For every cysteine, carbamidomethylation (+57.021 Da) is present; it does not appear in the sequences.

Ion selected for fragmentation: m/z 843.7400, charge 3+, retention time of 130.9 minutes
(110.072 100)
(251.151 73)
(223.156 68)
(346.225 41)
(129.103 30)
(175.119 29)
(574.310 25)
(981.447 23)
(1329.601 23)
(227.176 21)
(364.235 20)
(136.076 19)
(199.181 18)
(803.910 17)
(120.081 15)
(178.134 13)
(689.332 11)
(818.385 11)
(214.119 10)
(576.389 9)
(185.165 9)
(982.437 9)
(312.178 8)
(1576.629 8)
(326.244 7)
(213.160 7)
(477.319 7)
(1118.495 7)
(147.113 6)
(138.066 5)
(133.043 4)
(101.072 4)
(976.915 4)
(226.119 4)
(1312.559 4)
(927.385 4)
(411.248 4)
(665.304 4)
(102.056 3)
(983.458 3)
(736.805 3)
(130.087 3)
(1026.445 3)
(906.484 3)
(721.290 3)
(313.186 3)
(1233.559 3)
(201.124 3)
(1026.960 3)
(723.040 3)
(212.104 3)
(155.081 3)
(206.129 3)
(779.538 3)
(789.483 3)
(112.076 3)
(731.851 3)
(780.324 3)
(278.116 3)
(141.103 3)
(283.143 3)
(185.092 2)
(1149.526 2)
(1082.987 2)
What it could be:
1. HLILVVNYSCPNHYEDYVHR with an M+1 precursor | 90%
Molecular formula: C114H166N32O32S
Theoretical neutral mass: 2527.2067 Da
Share of listed intensity explained: 80%
Measured neutral mass: 2528.198 Da (M+1 peak)
Residues the ladder does not order: H1-L2, S9-C10, P11-N12
Ions assigned:
mz,ion
102.056,Imm-E
110.072,Imm-H
133.043,Imm-C(cam)
136.076,Imm-Y
175.119,y1
185.165,internal LV-28
199.181,internal LI-28
206.129,y3(2+)
212.104,internal PN
213.160,internal LV
214.119,internal VN
223.156,a2
227.176,internal LI
251.151,b2
278.116,internal NY
312.178,y2
313.186,internal VVN
326.244,internal ILV
346.225,b3-18
364.235,b3
411.248,y3
477.319,b4
574.310,y4
576.389,b5
665.304,y10(2+)
689.332,y5
736.805,y11-17(2+)
780.324,y12-17(2+)
789.483,b7
818.385,y6
927.385,y14(2+)
976.915,y15(2+)
981.447,y7
1026.445,y16(2+)
1082.987,y17(2+)
1118.495,y8
1312.559,y10-17
1329.601,y10
1576.629,y12

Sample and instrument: This sample is of Homo sapiens origin. Conditions of this sample: material: peripheral blood mononuclear cells; treatment: untreated control; extract: nuclear proteins; method: Q Exactive LC-MS/MS. The peptides result from digestion with trypsin. MS2 fragmentation method: HCD.